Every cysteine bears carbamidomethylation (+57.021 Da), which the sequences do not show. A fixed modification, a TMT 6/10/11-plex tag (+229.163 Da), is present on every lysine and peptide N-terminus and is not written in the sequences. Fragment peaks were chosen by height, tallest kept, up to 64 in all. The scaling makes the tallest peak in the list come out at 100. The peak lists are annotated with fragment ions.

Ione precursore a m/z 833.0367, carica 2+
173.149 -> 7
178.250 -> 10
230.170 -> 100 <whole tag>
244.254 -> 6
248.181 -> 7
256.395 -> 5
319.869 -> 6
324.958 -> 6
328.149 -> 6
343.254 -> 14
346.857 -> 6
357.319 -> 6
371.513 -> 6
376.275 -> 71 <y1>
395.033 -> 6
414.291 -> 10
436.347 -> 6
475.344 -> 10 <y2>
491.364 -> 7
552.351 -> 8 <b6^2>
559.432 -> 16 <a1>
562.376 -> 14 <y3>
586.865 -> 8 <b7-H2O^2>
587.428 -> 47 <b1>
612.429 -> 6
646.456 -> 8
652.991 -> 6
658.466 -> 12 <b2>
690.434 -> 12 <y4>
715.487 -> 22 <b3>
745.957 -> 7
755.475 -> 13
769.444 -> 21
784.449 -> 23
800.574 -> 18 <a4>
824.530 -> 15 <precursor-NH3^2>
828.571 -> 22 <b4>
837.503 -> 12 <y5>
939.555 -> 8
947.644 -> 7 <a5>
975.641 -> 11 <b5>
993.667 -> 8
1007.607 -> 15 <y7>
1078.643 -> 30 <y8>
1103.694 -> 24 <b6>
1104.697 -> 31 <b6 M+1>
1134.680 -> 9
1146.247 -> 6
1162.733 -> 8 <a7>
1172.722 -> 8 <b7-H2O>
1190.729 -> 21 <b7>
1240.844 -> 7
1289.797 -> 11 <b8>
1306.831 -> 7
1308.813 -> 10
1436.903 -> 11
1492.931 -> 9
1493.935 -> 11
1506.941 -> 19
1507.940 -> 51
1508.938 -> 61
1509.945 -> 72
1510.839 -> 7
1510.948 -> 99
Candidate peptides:
- KAGIFQSVK 0.99
Modifications: only the fixed ones
Elemental formula: C69[13C]12H136N15[15N]3O18
Monoisotopic mass: 1664.0594 Da
Intensity explained: 48%
Cleavages seen: 8 of 8
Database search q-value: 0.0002
Source protein: Cytochrome c oxidase subunit 6C (COX6C, P09669)
Location: 67-75
Organism: Homo sapiens
Neutral mass: 1664.059 Da

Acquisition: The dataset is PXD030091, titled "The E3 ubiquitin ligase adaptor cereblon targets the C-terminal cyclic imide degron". The study's record names Homo sapiens and Bos taurus. Protease used: trypsin. Recorded with HCD fragmentation (instrument: Orbitrap Fusion Lumos).